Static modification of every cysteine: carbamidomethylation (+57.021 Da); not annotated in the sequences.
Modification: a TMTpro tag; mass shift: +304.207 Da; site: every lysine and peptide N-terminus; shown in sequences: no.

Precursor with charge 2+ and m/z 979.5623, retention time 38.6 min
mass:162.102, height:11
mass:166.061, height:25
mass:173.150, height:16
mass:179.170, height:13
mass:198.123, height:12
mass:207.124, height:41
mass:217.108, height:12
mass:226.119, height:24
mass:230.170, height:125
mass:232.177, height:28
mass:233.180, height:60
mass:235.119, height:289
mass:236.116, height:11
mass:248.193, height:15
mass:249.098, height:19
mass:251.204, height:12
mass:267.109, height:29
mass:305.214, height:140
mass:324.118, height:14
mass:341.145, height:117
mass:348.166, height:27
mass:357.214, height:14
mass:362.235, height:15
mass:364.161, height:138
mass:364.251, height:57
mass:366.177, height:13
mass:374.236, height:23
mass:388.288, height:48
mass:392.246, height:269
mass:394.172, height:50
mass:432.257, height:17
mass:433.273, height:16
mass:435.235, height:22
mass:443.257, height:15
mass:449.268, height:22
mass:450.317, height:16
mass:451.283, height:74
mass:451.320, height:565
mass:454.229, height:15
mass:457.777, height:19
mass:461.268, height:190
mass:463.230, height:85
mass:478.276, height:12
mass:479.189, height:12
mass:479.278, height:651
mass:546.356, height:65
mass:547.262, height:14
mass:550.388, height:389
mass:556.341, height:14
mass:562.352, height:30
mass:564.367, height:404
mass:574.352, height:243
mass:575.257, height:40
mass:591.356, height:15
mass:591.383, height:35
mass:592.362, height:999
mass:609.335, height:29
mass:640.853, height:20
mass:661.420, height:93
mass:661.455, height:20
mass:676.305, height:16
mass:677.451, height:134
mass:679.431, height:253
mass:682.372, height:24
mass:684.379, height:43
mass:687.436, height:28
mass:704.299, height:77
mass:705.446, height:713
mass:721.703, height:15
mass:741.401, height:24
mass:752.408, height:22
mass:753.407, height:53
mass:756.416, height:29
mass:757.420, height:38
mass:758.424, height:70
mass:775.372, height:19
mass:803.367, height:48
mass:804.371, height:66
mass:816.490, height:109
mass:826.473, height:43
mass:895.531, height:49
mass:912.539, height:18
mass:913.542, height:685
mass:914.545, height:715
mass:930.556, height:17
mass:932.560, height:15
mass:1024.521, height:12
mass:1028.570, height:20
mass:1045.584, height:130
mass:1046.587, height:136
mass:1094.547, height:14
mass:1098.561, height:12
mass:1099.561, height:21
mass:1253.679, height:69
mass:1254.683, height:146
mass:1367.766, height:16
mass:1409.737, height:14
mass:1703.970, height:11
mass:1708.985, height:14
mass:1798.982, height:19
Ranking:
1. SSIIPQDPHEVK	99%
Formula: C75[13C]14H146N18[15N]4O26 | Calculated monoisotopic mass: 1957.1130 Da | Matched intensity: 83% | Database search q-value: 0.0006
Ion assignments: internal-PQ-CO = 198.123, internal-PH-CO = 207.124, internal-PQ = 226.119, internal-PH = 235.119, internal-HE-H2O = 249.098, internal-HE = 267.109, whole tag = 305.214, internal-PQD = 341.145, internal-HEV-H2O = 348.166, internal-PHE = 364.161, a1 = 364.251, internal-HEV = 366.177, b1 = 392.246, a2 = 451.283, y1 = 451.320, internal-IPQD = 454.229, b2-H2O = 461.268, internal-PHEV = 463.230, internal-DPHE = 479.189, b2 = 479.278, y2 = 550.388, a3 = 564.367, b3-H2O = 574.352, internal-PQDPH = 575.257, b3 = 592.362, y3-H2O = 661.420, a4 = 677.451, y3 = 679.431, b4-H2O = 687.436, internal-PQDPHE = 704.299, b4 = 705.446, y4 = 816.490, y5-H2O = 895.531, b6-H2O = 912.539, y5 = 913.542, y5 M+1 = 914.545, b6 = 930.556, y6 = 1028.570, b7 = 1045.584, b7 M+1 = 1046.587, y8 = 1253.679

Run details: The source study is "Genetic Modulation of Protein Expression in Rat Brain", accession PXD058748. Sample origin: Rattus norvegicus. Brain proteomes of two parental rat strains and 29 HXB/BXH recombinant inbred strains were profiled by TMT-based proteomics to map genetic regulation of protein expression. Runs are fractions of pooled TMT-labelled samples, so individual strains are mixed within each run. Conditions of this sample: material: whole brain. Digestion was done with trypsin. Peptides were fragmented with HCD and the spectra were recorded on Orbitrap Fusion.